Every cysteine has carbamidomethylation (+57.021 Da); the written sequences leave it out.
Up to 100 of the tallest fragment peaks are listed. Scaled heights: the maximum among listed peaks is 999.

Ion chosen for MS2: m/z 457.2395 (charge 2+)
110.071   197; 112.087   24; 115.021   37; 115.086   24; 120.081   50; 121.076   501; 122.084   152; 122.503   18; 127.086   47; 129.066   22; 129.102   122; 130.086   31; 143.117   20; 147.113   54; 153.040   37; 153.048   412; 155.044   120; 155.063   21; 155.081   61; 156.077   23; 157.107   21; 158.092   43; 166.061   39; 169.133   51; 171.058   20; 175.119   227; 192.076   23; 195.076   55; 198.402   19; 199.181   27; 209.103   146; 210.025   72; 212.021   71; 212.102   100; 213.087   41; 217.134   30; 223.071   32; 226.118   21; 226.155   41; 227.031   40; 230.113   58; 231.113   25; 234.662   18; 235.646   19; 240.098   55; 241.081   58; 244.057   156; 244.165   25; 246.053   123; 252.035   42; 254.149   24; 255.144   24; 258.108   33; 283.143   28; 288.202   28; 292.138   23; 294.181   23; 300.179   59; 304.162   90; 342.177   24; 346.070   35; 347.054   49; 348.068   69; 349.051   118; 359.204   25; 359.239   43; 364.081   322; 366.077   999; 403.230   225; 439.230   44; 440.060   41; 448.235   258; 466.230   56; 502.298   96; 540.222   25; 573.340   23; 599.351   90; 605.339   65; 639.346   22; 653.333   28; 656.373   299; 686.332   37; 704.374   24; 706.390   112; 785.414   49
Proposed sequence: QEGPVVER
Est. probability: 0.99
Modifications: none
Molecular formula: C38H64N12O14
Calculated mass: 912.4665 Da
Share of listed intensity explained: 24%
Source protein: Cupin type-1 domain-containing protein (LOC100780895, K7K4G2)
Protein positions: 37-44
Precursor neutral mass: 912.464 Da
Termini: one end was not made by the enzyme
Order not shown by the fragments: none
Marked peaks:
112.087,R-NH3 immonium
157.107,y(1)-H2O
158.092,y(1)-NH3
175.119,y(1)
230.113,a(2)
240.098,b(2)-H2O
241.081,b(2)-NH3
254.149,int GPV
258.108,b(2)
300.179,y(5)^2
304.162,y(2)
403.230,y(3)
448.235,precursor-H2O^2
502.298,y(4)
599.351,y(5)
639.346,y(6)-NH3
656.373,y(6)
785.414,y(7)

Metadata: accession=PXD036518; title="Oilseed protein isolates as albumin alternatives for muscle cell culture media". Sample conditions: organism: Glycine max; material: soybean protein isolate; extract: alkaline extraction, acid precipitation, soluble at pH 7.2, ultrafiltration 3 kDa. The proteins underwent trypsin digestion. Acquisition: HCD on Orbitrap Exploris 480.